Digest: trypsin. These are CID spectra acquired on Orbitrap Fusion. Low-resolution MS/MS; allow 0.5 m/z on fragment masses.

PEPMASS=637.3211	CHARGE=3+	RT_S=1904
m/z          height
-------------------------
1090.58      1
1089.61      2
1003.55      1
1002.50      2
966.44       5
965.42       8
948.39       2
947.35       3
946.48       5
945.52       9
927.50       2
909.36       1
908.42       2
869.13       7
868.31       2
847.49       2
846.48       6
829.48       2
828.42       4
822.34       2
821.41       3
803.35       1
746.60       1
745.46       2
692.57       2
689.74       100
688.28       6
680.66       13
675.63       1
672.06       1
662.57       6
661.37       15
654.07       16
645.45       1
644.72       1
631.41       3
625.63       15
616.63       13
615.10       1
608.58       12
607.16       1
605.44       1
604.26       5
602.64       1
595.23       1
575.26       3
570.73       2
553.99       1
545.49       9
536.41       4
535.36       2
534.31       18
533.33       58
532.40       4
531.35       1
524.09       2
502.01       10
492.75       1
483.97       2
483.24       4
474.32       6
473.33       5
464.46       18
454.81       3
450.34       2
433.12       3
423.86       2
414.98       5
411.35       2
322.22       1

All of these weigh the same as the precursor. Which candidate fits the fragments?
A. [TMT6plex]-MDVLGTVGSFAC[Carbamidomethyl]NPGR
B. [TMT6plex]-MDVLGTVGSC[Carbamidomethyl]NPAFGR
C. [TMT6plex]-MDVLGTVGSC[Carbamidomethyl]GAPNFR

[TMT6plex]-MDVLGTVGSC[Carbamidomethyl]GAPNFR (C).

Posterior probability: 0.99
Labelled peaks: y7(2+) (411.35), y8(2+) (454.81), y9(2+) (483.24), b8(2+) (502.01), y4 (533.33), y4 isotope (534.31), b9-H2O(2+) (536.41), b9(2+) (545.49), b3 (575.26), y5 (604.26), y5 isotope (605.44), b10(2+) (625.63), b11(2+) (654.07), y6 (661.37), y6 isotope (662.57), b4 (688.28), b12(2+) (689.74), b5 (745.46), b5 isotope (746.60), y7 (821.41), y7 isotope (822.34), b6-H2O (828.42), b6-H2O isotope (829.48), b6 (846.48), b6 isotope (847.49), y8 (908.42), y8 isotope (909.36), b7 (945.52), b7 isotope (946.48), y9 (965.42), y9 isotope (966.44), b8 (1002.50), b8 isotope (1003.55), b9 (1089.61), b9 isotope (1090.58)